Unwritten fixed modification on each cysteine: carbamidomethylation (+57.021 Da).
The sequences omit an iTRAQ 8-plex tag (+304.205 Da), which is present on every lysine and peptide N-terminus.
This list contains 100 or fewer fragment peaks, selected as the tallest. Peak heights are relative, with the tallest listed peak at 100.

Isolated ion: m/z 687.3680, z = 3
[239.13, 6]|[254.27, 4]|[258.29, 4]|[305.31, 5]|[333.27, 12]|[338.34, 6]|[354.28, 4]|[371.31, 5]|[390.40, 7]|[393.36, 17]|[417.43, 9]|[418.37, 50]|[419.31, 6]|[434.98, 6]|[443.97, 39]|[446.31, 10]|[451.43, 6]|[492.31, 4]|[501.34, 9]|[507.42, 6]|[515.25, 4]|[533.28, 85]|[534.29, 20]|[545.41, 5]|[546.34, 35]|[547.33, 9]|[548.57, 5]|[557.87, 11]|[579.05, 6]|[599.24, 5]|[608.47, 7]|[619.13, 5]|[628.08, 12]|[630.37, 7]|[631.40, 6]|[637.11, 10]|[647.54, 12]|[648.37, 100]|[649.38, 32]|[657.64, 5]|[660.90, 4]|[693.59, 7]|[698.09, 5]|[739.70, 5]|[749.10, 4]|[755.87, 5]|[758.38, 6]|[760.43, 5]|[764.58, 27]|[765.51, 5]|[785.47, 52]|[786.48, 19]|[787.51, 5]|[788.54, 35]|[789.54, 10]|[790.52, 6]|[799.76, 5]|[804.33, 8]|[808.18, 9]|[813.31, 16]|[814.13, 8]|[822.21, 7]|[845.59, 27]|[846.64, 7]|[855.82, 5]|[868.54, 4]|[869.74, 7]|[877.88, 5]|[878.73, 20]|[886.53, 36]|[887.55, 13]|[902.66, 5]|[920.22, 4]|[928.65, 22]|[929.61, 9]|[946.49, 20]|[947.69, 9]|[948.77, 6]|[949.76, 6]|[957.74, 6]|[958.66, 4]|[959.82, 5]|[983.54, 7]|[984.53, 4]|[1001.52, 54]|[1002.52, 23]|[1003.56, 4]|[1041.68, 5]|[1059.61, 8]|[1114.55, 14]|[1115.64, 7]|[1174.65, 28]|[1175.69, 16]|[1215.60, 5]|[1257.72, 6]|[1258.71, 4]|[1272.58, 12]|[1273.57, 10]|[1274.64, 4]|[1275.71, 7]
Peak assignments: {"y3 +GTR": 333.27, "y4 +L": 446.31, "y5 +S": 533.28, "y6 +D": 648.37, "y7 +H": 785.47, "y7²⁺": 393.36, "y8 +T": 886.53, "y8²⁺": 443.97, "y9 +D": 1001.52, "y9²⁺": 501.34, "y10 +L": 1114.55, "y10²⁺": 557.87, "y11 +T": 1215.60, "y11²⁺": 608.47, "y12 +G": 1272.58, "y12²⁺": 637.11, "y13²⁺ +L": 693.59, "b1 +I": 418.37, "b2 +Q": 546.34, "b4 +EL": 788.54, "b5 +G": 845.59, "b6 +T": 946.49, "b7 +L": 1059.61, "b8 +D": 1174.65, "b9 +T": 1275.71, "b11²⁺ +HD": 764.58, "b12²⁺ +S": 808.18, "y6-H2O": 630.37, "y9-H2O": 983.54, "y12-H2O²⁺": 628.08, "b6-H2O": 928.65, "b7-H2O": 1041.68, "b9-H2O": 1257.72, "a1": 390.40, "a3": 647.54, "b1 13C": 419.31, "y5 13C": 534.29, "b2 13C": 547.33, "y6 13C": 649.38, "y7 13C": 786.48, "b4 13C": 789.54, "b5 13C": 846.64, "y8 13C": 887.55, "b6 13C": 947.69, "y9 13C": 1002.52, "y10 13C": 1115.64, "b8 13C": 1175.69, "y12 13C": 1273.57}
Peptide call: IQELGTLDTHDSLGTR - 0.99
Elemental formula: C80[13C]7H146N25[15N]O31 | Monoisotopic mass: 2059.0853 Da | Mass error: -1.5 ppm | Bond coverage: 13 of 15 | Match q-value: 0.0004 | Observed mass: 2059.082 Da | Order not fixed by the main ion series: G14-R16

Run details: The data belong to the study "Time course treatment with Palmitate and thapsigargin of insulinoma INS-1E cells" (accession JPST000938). The origin of the sample is Rattus rattus. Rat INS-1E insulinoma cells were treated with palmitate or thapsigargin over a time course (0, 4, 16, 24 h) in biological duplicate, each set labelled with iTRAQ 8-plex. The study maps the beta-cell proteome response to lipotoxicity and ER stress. Sample conditions: material: INS-1E insulinoma cells; strain: INS-1E. The protein sample was treated with trypsin for digestion. The spectra come from LTQ Orbitrap Velos, and fragmentation was by CID. Fragments were measured at unit resolution, so match them within 0.5 m/z.